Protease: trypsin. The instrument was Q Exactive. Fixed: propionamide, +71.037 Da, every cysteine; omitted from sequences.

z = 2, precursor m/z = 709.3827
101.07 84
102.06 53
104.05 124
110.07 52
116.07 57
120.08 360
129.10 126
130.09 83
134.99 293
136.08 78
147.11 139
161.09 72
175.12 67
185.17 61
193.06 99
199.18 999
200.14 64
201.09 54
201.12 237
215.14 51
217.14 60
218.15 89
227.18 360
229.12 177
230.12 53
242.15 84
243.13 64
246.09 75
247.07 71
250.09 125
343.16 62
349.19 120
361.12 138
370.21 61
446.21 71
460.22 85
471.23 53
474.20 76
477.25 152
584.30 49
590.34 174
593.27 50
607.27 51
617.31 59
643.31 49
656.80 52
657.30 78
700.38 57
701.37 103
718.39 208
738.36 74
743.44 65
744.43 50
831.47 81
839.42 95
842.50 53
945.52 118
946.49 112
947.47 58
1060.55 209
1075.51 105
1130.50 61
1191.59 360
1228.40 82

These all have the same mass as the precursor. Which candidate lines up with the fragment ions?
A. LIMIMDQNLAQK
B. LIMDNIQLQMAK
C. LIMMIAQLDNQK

(B)

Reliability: almost certain, 99%
Explained peaks: 147.11 is y(1); 218.15 is y(2); 349.19 is y(3); 477.25 is y(4); 590.34 is y(5); 718.39 is y(6); 831.47 is y(7); 945.52 is y(8); 1060.55 is y(9); 1191.59 is y(10); 227.18 is b(2); 700.38 is b(6); 129.10 is y(1)-H2O; 130.09 is y(1)-NH3; 200.14 is y(2)-H2O; 201.12 is y(2)-NH3; 460.22 is y(4)-NH3; 701.37 is y(6)-NH3; 199.18 is a(2); 242.15 is int IQ; 247.07 is int MD; 343.16 is int DNI; 361.12 is int MDN; 370.21 is int QLQ; 474.20 is int IMDN; 101.07 is immonium Q; 104.05 is immonium M